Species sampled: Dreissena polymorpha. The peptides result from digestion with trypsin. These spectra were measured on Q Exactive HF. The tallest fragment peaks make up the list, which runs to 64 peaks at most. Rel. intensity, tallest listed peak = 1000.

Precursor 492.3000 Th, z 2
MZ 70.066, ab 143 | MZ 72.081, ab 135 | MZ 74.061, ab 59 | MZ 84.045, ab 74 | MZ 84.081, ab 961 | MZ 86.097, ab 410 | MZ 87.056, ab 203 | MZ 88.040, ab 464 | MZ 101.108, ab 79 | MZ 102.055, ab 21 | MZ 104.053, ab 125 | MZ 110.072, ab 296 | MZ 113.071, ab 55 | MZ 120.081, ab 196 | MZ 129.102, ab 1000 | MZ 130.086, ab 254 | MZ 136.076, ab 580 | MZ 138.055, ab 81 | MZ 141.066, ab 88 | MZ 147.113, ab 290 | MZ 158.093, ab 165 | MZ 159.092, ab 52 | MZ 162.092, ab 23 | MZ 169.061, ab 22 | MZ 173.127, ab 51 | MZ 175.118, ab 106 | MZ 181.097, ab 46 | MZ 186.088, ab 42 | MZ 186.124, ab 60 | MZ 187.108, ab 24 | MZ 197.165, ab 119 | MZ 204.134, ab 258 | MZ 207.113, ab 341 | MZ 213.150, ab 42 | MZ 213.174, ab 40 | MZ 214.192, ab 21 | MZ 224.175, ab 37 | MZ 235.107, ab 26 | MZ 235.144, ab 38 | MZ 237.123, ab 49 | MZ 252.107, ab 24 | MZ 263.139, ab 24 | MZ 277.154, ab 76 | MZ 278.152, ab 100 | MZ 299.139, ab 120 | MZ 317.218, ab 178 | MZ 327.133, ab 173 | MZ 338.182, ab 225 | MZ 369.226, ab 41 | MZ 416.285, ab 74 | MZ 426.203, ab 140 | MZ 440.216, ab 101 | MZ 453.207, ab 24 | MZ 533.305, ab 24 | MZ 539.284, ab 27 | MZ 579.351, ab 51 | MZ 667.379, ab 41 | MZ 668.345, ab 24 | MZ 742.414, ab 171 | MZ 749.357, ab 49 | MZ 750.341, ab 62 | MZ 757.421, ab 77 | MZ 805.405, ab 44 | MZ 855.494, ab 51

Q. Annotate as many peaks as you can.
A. 147.113 [y1]; 204.134 [y2]; 317.218 [y3]; 416.285 [y4]; 579.351 [y5]; 742.414 [y6]; 855.494 [y7]; 667.379 [b5]; 129.102 [y1-H2O]; 130.086 [y1-NH3]; 186.124 [y2-H2O]; 187.108 [y2-NH3]; 224.175 [b2-H2O]; 101.108 [a1]; 214.192 [a2]; 426.203 [internal YYV]; 440.216 [internal IYY]; 539.284 [internal IYYV]; 72.081 [V immonium]; 84.081 [K-NH3 immonium]; 86.097 [L/I immonium]; 136.076 [Y immonium]

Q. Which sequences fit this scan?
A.
1. KIYYVIGK [firm, 99%]

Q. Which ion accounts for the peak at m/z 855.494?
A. That peak, m/z 855.494, is y7: the last 7 residues (IYYVIGK), charge 1+.

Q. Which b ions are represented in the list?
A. b5.

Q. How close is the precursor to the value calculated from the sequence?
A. We calculate m/z 492.2999, so the error is +0.3 ppm.